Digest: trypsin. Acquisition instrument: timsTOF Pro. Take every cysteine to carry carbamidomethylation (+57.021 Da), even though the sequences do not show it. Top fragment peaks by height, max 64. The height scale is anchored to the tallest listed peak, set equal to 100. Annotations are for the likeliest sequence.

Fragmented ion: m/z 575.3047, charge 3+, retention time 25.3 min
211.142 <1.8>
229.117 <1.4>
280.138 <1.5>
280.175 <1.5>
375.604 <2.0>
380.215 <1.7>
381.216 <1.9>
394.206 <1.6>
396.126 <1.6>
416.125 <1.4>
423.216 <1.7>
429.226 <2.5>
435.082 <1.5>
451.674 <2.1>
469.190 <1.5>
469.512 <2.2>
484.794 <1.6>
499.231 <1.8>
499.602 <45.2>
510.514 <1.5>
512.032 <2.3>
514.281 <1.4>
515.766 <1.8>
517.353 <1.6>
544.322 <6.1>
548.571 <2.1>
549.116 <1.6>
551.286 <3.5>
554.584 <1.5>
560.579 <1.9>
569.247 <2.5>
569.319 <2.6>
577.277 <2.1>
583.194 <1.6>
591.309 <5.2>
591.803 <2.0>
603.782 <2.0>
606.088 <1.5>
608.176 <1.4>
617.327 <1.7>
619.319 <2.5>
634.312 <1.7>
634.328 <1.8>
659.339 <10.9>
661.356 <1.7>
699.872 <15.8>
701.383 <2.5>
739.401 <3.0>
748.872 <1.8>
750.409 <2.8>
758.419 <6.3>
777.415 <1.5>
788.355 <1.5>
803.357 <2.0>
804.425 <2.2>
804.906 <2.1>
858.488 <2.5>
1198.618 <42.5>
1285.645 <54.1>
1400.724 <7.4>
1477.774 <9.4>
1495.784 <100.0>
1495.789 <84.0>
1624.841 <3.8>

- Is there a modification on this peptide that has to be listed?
  The answer is no.

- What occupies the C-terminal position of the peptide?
  Arginine (R).

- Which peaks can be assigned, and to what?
  - int(PL), 211.142
- b2, 229.117
- y8++, 515.766
- y9++, 551.286
- y10-NH3++, 591.309
- y5, 617.327
- y11-H2O++, 634.328
- y12++, 699.872
- y13-H2O++, 739.401
- b8-H2O, 804.425
- y10, 1198.618
- y11, 1285.645
- y13-H2O, 1477.774
- y13, 1495.784
- y14, 1624.841

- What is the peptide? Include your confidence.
  * VEPLSPAQREEEIAR, near certain

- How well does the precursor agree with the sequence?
  Since the calculated m/z is 575.3040, the error works out to +1.3 ppm.

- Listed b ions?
  b2.

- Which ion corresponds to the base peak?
  m/z 1495.784 represents y13, namely the last 13 residues (PLSPAQREEEIAR), charge 1+.

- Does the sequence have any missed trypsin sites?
  The sequence shows 1: after R9.